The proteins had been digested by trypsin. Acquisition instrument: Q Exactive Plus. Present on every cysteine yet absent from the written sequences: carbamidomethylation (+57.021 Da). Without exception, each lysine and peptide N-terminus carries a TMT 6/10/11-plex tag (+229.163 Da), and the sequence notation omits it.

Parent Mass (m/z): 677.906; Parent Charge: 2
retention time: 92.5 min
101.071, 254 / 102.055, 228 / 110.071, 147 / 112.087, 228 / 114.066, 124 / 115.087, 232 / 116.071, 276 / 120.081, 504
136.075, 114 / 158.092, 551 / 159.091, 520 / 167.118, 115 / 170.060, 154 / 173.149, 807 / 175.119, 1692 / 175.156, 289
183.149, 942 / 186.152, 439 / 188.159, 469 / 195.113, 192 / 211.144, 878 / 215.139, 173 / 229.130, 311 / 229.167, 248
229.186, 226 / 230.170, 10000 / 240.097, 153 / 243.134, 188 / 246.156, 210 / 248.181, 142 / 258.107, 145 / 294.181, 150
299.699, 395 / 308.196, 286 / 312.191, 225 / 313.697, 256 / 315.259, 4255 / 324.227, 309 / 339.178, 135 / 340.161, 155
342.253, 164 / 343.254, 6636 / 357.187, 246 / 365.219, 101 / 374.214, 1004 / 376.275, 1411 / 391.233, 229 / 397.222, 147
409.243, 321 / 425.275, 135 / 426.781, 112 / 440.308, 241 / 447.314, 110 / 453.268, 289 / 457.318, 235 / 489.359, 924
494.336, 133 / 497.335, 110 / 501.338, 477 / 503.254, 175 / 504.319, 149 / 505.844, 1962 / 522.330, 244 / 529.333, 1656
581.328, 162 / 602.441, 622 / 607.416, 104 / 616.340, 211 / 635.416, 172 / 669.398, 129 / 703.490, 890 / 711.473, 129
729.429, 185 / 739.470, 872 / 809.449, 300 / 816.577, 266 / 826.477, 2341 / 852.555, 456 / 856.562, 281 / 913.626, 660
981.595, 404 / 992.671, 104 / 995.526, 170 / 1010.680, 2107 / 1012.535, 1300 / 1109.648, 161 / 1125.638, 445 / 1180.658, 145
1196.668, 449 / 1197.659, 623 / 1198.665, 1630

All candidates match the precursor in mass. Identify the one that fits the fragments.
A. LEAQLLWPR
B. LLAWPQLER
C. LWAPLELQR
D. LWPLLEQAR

D

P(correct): 0.99
Peaks accounted for: Imm-Q at 101.071, Imm-E at 102.055, Imm-R-NH3 at 112.087, y1-NH3 at 158.092, Imm-W at 159.091, y1 at 175.119, y2-NH3 at 229.130, whole tag at 230.170, y2 at 246.156, a1 at 315.259, int(PLL) at 324.227, b1 at 343.254, y3-NH3 at 357.187, y6++ at 365.219, y3 at 374.214, int(WPL) at 397.222, int(PLLE) at 453.268, a2 at 501.338, y4 at 503.254, b2 at 529.333, int(PLLEQ) at 581.328, y5 at 616.340, prec-NH3++ at 669.398, a4 at 711.473, y6 at 729.429, b4 at 739.470, y7-NH3 at 809.449, y7 at 826.477, b5 at 852.555, b6 at 981.595, y8-NH3 at 995.526, b7 at 1109.648
Another precursor seems to contribute: LPPLTLLK, charge 2, m/z 676.97; its peaks: y1 at 376.275, b2 at 440.308, y2 at 489.359, y3 at 602.441, y4 at 703.490, y5 at 816.577, y6 at 913.626, y7 at 1010.680